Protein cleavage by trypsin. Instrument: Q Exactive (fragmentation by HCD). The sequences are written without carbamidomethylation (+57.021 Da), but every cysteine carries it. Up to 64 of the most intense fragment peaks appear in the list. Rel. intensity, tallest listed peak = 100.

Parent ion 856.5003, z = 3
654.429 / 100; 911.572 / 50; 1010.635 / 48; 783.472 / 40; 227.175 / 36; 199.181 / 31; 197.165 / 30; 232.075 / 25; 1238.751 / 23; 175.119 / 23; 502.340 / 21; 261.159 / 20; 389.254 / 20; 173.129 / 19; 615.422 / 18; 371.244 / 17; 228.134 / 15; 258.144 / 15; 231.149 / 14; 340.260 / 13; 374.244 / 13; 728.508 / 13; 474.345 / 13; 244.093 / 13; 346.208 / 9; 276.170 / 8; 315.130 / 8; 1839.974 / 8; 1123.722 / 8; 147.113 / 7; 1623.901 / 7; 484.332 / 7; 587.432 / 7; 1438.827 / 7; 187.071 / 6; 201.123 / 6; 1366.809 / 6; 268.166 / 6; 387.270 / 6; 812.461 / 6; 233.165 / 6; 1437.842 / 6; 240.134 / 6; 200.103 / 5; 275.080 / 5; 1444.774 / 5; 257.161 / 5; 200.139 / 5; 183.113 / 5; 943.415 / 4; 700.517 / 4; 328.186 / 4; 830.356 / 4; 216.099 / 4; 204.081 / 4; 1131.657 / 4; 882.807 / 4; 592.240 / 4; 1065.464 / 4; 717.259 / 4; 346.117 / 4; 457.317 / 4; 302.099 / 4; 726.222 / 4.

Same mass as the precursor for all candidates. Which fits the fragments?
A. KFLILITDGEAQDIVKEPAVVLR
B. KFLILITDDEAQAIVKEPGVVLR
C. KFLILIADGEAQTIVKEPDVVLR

Selected: A, KFLILITDGEAQDIVKEPAVVLR. Counting the matched b and y ions gives 19 for A, 10 for B and 8 for C.

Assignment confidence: 99%
Fragment assignments:
* 654.429 = y6
* 911.572 = y8
* 1010.635 = y9
* 783.472 = y7
* 227.175 = int(LI)
* 199.181 = int(LI-CO)
* 1238.751 = y11
* 175.119 = y1
* 502.340 = b4
* 261.159 = int(FL)
* 389.254 = b3
* 615.422 = b5
* 371.244 = b3-H2O
* 258.144 = int(KE)
* 340.260 = int(LIL)
* 374.244 = int(FLI)
* 728.508 = b6
* 474.345 = a4
* 244.093 = int(QD)
* 276.170 = b2
* 315.130 = int(AQD)
* 1839.974 = y17
* 1123.722 = y10
* 1623.901 = y15
* 484.332 = b4-H2O
* 187.071 = int(GE)
* 1366.809 = y12
* 268.166 = int(PAV)
* 387.270 = y3
* 812.461 = y15++
* 233.165 = int(FL-CO)
* 1437.842 = y13
* 240.134 = int(KE-H2O)
* 200.103 = int(AQ)
* 1444.774 = b13
* 328.186 = int(DIV)
* 216.099 = int(QD-CO)
* 302.099 = int(DGE)